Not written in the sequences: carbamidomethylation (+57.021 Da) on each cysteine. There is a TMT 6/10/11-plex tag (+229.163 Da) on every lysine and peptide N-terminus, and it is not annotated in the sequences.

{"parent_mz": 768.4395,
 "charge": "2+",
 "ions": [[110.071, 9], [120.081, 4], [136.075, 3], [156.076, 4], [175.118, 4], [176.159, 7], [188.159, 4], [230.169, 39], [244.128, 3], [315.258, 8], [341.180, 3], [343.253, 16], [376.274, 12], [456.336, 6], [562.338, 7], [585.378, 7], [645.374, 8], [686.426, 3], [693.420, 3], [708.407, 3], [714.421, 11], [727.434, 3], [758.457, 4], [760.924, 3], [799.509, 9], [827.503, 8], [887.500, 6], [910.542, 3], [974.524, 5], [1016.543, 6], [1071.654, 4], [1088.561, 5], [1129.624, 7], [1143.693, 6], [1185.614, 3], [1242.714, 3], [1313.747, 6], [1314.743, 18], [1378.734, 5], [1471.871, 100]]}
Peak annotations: 376.274 y1 +K | 562.338 y3 +GE | 343.253 b1 +L | 456.336 b2 +L | 585.378 b3 +E | 714.421 b4 +E | 827.503 b5 +I | 645.374 y4-CH4SO | 758.457 y5-CH4SO | 887.500 y6-CH4SO | 1016.543 y7-CH4SO | 1129.624 y8-CH4SO | 910.542 b6-CH4SO | 315.258 a1 | 686.426 a4 | 799.509 a5 | 230.169 cleaved tag
Sequence: LLEEIM(+15.99)GEK - firm
Molecular formula: C62[13C]8H120N12[15N]2O21S; Calculated mass: 1534.8682 Da; Error: -2.5 ppm; Bonds covered: 7 of 8; Protein match: RNA helicase (NEMVEDRAFT_v1g114611, A7SDX5); Protein positions: 296-304; Precursor neutral mass: 1534.864 Da; Residues whose order the peaks leave open: G7-E8

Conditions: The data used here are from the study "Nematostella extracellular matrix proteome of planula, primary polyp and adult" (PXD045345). The sample originates from Nematostella vectensis. Recorded for this sample: material: decellularized mesoglea (extracellular matrix). Digest: trypsin. Mass spectrometer used: Q Exactive.